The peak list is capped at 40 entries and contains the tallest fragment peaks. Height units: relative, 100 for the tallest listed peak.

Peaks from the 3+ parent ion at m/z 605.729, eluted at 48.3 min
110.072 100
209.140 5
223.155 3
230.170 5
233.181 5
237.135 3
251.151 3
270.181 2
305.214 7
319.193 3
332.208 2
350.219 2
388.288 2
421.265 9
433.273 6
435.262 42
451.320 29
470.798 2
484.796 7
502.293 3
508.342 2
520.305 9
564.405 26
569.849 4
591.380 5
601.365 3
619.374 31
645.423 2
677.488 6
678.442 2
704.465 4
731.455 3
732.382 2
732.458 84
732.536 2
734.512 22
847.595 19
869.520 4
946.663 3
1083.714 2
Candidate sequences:
* (tmtpro)-QSVLHVLGILK(tmtpro), 99%
Monoisotopic mass: 1814.1639 Da
Explained intensity: 91%
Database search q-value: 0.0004
Species: Homo sapiens
Precursor neutral mass: 1814.165 Da
Stretches of unproven order: none
Assignments:
110.072: imm H
209.140: int. HV-CO
223.155: int. LH-CO
237.135: int. HV
251.151: int. LH
270.181: int. VLG
305.214: intact tag
350.219: int. VLH
433.273: b1
435.262: b5++
451.320: y1
484.796: b6++
502.293: b2-H2O
520.305: b2
564.405: y2
569.849: b8++
591.380: a3
601.365: b3-H2O
619.374: b3
677.488: y3
704.465: a4
732.458: b4
734.512: y4
847.595: y5
869.520: b5
946.663: y6
1083.714: y7

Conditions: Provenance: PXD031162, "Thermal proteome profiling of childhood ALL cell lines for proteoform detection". The specimen is from Homo sapiens. The sample: material: cells; health: childhood B cell precursor acute lymphoblastic leukemia; extract: soluble protein after heat treatment; fraction: 56. Protein cleavage by trypsin. MS/MS on Q Exactive HF, fragmentation by HCD.